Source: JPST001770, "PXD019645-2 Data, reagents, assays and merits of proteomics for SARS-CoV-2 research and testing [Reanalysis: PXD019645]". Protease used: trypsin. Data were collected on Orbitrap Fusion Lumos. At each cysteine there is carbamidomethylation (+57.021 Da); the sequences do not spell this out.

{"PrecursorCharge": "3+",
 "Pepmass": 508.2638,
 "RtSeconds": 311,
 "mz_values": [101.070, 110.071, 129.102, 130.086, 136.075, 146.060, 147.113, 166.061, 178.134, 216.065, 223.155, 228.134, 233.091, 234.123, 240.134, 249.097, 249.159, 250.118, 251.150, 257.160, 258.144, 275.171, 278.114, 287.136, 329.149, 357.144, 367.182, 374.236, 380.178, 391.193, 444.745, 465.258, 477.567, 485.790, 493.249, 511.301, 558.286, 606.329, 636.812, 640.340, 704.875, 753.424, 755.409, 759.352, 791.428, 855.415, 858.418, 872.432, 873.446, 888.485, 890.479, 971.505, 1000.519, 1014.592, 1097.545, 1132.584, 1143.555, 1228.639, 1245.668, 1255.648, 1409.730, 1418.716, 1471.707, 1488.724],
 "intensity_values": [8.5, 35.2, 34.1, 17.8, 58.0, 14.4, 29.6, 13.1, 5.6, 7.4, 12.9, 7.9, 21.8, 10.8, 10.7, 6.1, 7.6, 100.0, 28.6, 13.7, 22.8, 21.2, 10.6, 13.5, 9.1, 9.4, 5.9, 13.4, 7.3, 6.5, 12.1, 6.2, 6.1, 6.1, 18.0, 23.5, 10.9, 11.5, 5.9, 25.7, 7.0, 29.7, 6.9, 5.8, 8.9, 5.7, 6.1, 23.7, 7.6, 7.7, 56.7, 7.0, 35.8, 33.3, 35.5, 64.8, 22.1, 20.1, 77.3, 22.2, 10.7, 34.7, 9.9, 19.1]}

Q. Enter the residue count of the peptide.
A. 12 residues long.

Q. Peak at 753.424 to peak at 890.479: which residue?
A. Delta = 137.055; match: histidine (H) (residue mass 137.059).

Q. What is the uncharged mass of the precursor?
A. The calculation (m/z − 1.00728) × 3 returns 1521.770 Da.

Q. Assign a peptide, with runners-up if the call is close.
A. NYLNQHIEHVQK
Estimated probability: 99%

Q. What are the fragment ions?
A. 250.118 is a2, 1245.668 is y10, 1132.584 is y9, 136.075 is imm. Y, 890.479 is y7, 110.071 is imm. H, 129.102 is y1-H2O, 753.424 is y6, 147.113 is y1, 251.150 is int. HI, 640.340 is y5, 511.301 is y4, 258.144 is y2-NH3, 275.171 is y2, 1228.639 is y10-NH3, 493.249 is int. LNQH, 130.086 is y1-NH3, 257.160 is y2-H2O, 374.236 is y3, 223.155 is int. HI-CO, 558.286 is y9-NH3++, 278.114 is b2, 101.070 is imm. Q, 228.134 is int. LN, 704.875 is y11++, 391.193 is b3

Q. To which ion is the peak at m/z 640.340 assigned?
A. m/z 640.340 corresponds to y5, i.e. the last 5 residues (EHVQK), charge 1+.

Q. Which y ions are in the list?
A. y1, y2, y3, y4, y5, y6, y7, y9, y10 and y11.